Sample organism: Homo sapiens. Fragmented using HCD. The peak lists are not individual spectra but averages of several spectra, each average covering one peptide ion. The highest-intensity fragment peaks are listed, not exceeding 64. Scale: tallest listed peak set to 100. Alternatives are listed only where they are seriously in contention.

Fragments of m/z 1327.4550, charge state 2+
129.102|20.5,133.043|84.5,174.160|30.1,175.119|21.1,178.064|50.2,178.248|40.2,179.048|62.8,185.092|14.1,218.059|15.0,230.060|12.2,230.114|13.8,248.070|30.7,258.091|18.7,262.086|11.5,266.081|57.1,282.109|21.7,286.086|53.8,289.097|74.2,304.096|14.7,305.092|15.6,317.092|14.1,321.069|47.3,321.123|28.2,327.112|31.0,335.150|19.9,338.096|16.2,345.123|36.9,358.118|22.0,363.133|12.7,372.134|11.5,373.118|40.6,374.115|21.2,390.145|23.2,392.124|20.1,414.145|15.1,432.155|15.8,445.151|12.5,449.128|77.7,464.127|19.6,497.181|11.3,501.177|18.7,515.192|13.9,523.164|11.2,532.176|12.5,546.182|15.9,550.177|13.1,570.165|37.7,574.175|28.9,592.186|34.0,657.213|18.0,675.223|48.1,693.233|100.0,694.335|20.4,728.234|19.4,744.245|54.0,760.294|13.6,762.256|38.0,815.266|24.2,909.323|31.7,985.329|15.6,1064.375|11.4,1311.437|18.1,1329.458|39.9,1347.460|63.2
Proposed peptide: [Acetyl]-TC[Carbamidomethyl]C[Carbamidomethyl]QTSFC[Carbamidomethyl]GYPSC[Carbamidomethyl]STSGTC[Carbamidomethyl]GSSC[Carbamidomethyl]
Confidence: 90%
Modifications: acetylation on the N-terminus, carbamidomethylation on C2, carbamidomethylation on C3, carbamidomethylation on C8, carbamidomethylation on C13, carbamidomethylation on C19 and carbamidomethylation on C23; Formula: C100H152N30O43S6; Monoisotopic mass: 2652.8954 Da; Matched intensity: 56%; Order not shown by the fragments: T1-C2, S6-Y10, P11-T15, G17-T18, C19-S21
Labelled peaks: {"179.048": "y1", "266.081": "y2", "570.165": "y5", "728.234": "y7", "815.266": "y8", "1347.460": "y13", "304.096": "b2", "464.127": "b3", "592.186": "b4", "693.233": "b5", "248.070": "y2-H2O", "392.124": "y4-H2O", "985.329": "y10-H2O", "1329.458": "y13-H2O", "286.086": "b2-H2O", "574.175": "b4-H2O", "675.223": "b5-H2O", "762.256": "b6-H2O", "909.323": "b7-H2O", "305.092": "int. C[Carbamidomethyl]GS", "327.112": "int. PSC[Carbamidomethyl]-H2O", "345.123": "int. PSC[Carbamidomethyl]", "372.134": "int. C[Carbamidomethyl]QT-H2O", "390.145": "int. C[Carbamidomethyl]QT", "432.155": "int. PSC[Carbamidomethyl]S", "449.128": "int. C[Carbamidomethyl]C[Carbamidomethyl]Q", "550.177": "int. C[Carbamidomethyl]C[Carbamidomethyl]QT", "133.043": "immonium C(cam)"}